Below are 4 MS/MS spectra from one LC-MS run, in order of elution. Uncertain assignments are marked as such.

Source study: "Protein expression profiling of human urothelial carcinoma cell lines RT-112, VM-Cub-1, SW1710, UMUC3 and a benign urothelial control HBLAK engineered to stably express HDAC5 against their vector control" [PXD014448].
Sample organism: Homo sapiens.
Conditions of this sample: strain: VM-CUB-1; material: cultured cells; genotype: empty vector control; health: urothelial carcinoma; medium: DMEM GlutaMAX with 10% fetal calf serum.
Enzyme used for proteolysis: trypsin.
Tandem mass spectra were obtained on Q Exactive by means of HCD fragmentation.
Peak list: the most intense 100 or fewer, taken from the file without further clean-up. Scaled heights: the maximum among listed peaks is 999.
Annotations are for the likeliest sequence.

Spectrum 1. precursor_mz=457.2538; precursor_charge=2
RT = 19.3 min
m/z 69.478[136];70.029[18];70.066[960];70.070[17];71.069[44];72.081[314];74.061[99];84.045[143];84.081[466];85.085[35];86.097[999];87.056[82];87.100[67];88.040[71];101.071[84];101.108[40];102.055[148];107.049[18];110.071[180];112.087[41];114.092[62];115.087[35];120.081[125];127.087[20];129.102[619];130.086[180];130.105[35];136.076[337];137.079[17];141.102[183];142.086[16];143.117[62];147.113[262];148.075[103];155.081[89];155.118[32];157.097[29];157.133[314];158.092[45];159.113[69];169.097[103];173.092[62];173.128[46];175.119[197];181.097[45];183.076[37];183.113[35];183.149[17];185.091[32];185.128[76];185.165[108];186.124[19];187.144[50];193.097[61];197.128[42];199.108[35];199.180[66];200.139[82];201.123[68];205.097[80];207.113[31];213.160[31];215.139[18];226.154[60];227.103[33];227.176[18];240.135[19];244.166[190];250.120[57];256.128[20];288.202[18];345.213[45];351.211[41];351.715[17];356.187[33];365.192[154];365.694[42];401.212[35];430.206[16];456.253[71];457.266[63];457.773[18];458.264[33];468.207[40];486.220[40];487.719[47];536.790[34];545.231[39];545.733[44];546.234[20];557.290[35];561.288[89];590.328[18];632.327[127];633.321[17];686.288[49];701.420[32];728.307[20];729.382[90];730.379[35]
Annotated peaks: none made
Candidate: no reliable match

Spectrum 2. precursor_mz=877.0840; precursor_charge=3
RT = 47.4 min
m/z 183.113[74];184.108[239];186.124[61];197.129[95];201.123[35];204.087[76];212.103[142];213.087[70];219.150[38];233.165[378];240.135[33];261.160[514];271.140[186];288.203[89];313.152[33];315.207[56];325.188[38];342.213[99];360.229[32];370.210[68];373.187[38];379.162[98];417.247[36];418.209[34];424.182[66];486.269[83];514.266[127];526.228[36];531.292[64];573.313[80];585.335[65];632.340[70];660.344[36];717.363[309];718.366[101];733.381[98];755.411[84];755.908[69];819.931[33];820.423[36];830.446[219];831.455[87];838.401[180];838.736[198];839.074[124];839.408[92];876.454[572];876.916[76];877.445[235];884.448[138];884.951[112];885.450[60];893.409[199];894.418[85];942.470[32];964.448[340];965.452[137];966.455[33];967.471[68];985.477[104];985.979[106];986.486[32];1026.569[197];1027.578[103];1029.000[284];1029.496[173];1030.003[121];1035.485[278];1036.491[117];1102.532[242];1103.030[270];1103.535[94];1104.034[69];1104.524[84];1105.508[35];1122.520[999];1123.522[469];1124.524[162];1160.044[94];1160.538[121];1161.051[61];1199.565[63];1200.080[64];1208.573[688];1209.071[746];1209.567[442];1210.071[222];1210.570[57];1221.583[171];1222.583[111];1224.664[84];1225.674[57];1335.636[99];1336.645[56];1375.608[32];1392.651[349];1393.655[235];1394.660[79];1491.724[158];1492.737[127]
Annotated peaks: none made
Candidate: none found

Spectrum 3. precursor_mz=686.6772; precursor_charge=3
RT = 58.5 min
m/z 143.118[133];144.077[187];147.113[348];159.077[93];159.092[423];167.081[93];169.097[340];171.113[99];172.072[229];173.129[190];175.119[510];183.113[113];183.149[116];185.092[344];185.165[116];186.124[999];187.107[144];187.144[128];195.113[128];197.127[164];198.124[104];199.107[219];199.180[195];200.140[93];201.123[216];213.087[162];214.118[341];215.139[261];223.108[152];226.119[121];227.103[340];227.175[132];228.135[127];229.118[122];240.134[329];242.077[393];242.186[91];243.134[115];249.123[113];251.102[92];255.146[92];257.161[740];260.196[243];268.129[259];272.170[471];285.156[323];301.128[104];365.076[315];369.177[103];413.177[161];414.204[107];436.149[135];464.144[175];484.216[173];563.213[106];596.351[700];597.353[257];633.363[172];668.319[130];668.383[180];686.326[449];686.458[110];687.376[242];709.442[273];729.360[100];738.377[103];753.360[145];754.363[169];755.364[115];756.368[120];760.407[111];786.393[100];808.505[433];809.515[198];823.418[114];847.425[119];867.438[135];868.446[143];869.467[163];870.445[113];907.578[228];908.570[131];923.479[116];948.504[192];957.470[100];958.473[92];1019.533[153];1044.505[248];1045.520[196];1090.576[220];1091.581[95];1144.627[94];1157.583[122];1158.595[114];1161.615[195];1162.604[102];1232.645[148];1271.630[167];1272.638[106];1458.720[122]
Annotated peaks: 147.113 = y1; 633.363 = y5; 948.504 = y8; 1019.533 = y9; 1090.576 = y10; 1161.615 = y11; 1232.645 = y12; 172.072 = b1; 285.156 = b2; 414.204 = b3; 268.129 = b2-NH3; 144.077 = a1; 257.161 = a2; 214.118 = internal AAA; 484.216 = internal PEWA; 159.092 = imm W; 1091.581 = y10 isotope
Candidate: (cam)-NLEPEWAAAASEVKEQTK (85%)
Formula: C89H140N24O32
Share of listed intensity explained: 22%
Taxon: Homo sapiens

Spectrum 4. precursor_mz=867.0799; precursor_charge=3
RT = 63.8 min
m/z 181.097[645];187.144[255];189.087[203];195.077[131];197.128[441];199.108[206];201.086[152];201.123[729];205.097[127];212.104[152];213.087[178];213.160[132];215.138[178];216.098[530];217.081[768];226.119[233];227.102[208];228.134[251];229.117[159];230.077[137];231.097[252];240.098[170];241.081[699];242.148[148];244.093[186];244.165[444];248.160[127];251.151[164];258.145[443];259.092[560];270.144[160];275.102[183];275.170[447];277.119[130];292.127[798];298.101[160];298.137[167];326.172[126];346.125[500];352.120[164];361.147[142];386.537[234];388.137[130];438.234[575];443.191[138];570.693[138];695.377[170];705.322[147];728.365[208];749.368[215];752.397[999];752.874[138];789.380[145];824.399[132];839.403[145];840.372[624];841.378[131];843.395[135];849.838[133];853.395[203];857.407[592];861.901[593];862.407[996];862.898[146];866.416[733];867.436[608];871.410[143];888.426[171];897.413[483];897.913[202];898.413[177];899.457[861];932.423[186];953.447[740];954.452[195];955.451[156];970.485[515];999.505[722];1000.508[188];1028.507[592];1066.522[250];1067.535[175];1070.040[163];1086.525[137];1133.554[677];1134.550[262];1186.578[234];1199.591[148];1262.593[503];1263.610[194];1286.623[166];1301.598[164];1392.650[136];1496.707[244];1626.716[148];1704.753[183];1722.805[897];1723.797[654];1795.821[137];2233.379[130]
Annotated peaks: 248.160 = y2; 728.365 = y7; 857.407 = y8; 970.485 = y9; 1133.554 = y10; 1262.593 = y11; 705.322 = y12++; 1496.707 = y13; 1722.805 = y15; 861.901 = y15++; 897.413 = y16++; 201.123 = b2; 839.403 = y8-H2O; 840.372 = y8-NH3; 953.447 = y9-NH3; 1392.650 = y12-NH3; 1704.753 = y15-H2O; 853.395 = y15-NH3++; 888.426 = y16-H2O++; 789.380 = b8-NH3; 1086.525 = b11-NH3; 216.098 = internal SAG; 228.134 = internal AGV; 298.137 = internal APE; 841.378 = y8-NH3 isotope; 862.407 = y15++ isotope; 897.913 = y16++ isotope; 898.413 = y16++ 2nd isotope; 954.452 = y9-NH3 isotope; 955.451 = y9-NH3 2nd isotope; 1134.550 = y10 isotope; 1723.797 = y15 isotope
Candidate: SLYQSAGVAPESFEYIEAH(cam)GTGTK (35%)